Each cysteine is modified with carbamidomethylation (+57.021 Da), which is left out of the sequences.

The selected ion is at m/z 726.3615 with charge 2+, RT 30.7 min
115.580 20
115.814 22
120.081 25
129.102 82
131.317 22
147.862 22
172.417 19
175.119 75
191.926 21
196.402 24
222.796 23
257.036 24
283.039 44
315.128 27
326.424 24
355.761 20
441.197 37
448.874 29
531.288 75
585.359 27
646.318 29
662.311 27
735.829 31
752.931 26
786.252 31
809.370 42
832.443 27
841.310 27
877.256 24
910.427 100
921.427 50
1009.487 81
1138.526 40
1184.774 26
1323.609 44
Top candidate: KGQEVTYDLQDR
Confidence: very strong
Alternative assignments: none close
Modifications: none | Mass error: +2.2 ppm | Backbone bonds with an ion: 8 of 11 | Organism: Sparus aurata | Stretches of unproven order: G2-Q3, L9-D11
Peak assignments:
* 175.119 = y(1)
* 531.288 = y(4)
* 646.318 = y(5)
* 809.370 = y(6)
* 910.427 = y(7)
* 1009.487 = y(8)
* 1138.526 = y(9)
* 1323.609 = y(11)
* 662.311 = y(11)²⁺
* 921.427 = b(8)
* 315.128 = internal-GQE

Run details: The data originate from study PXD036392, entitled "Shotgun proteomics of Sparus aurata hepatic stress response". This one is from Sparus aurata. The sample: material: liver; trial: hypoxia; time: 48 h. Digestion protease: trypsin. The peptides were measured on Q Exactive.